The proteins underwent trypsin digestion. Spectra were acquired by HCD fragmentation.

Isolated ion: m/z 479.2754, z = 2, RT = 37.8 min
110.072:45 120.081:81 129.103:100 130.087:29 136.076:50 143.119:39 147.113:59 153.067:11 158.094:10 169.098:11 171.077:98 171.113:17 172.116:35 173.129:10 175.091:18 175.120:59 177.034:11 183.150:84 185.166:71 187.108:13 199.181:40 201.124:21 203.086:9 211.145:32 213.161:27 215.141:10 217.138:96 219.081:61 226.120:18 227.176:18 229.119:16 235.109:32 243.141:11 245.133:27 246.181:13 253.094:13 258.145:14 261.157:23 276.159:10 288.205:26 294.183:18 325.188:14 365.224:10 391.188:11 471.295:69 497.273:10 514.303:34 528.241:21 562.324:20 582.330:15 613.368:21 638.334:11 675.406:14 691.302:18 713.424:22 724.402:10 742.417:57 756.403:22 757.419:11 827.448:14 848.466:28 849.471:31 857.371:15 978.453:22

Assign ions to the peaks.
129.10 [y1-18] | 130.09 [y1-17] | 147.11 [y1] | 217.14 [a2] | 245.13 [b2] | 261.16 [y2] | 471.30 [y4] | 582.33 [y5-18] | 713.42 [y6]

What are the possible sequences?
MLLEPLNK, very likely

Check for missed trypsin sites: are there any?
Count: 0.

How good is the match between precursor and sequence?
Compared with the calculated m/z (479.2755), the error amounts to -0.3 ppm.

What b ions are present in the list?
b2.